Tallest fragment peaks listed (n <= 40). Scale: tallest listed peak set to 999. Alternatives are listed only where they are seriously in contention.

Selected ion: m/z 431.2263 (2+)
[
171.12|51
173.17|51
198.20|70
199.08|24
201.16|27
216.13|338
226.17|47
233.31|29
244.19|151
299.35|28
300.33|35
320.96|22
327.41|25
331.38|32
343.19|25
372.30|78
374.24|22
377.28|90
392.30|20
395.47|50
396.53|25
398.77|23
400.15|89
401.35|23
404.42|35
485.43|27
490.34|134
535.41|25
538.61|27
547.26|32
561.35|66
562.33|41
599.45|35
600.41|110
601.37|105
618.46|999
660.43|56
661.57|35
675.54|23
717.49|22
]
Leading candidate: [Carbamidomethyl]-SVQLTEK
Reliability: more likely than not
Lower-ranked matches: none close
Precursor neutral mass: 860.438 Da
Fragment ions: a2 216.13, b2-18 226.17, b2 244.19, b3 372.30, y3 377.28, b4 485.43, y4 490.34, y5-18 600.41, y5 618.46, y6 717.49

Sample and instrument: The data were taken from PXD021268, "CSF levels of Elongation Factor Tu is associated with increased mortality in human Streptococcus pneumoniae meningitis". This sample is of Homo sapiens origin. Sample conditions: material: cerebrospinal fluid; clinical group: pneumococcal meningitis; time: hospital admission, before antibiotics. Digest: trypsin. Instrument and fragmentation method: LTQ Orbitrap, CID. Low-resolution MS/MS; allow 0.5 m/z on fragment masses.